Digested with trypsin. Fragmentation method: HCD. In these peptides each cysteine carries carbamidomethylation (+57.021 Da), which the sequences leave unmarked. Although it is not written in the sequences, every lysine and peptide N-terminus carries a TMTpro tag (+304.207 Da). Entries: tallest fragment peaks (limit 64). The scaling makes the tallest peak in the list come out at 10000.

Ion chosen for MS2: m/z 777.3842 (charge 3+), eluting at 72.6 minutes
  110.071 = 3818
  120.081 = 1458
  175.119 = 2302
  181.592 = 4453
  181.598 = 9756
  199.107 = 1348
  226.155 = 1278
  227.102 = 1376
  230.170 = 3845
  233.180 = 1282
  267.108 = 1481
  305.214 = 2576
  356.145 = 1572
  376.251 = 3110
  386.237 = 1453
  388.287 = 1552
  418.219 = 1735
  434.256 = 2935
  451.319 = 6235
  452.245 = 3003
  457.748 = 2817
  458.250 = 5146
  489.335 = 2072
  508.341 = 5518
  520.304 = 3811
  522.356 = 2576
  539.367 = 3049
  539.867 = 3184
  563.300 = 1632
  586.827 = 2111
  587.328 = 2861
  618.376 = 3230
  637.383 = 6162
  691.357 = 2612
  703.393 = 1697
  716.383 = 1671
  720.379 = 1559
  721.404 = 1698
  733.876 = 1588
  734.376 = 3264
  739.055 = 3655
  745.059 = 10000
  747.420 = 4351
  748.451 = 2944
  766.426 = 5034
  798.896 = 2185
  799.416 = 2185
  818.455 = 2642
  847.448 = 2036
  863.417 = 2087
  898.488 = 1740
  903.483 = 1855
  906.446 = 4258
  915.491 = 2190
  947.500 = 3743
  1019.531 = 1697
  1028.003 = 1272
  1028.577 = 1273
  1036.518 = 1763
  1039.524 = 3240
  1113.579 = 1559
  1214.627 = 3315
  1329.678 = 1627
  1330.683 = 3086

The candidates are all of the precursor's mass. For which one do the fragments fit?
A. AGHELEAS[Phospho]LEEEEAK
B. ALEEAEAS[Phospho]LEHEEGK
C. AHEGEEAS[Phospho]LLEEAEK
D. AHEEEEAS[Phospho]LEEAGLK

ALEEAEAS[Phospho]LEHEEGK, listed as B. A count of matched b and y ions gives 3 for A, 12 for B, 2 for C and 2 for D.

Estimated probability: 0.99
Peak assignments: 110.071 [Imm-H], 305.214 [cleaved tag], 376.251 [b1], 451.319 [y1], 452.245 [y5^2], 489.335 [b2], 508.341 [y2], 618.376 [b3], 637.383 [y3], 733.876 [b11-98^2], 747.420 [b4], 766.426 [y4], 818.455 [b5], 903.483 [y5], 947.500 [b6], 1214.627 [y8-98], 1329.678 [b10-98]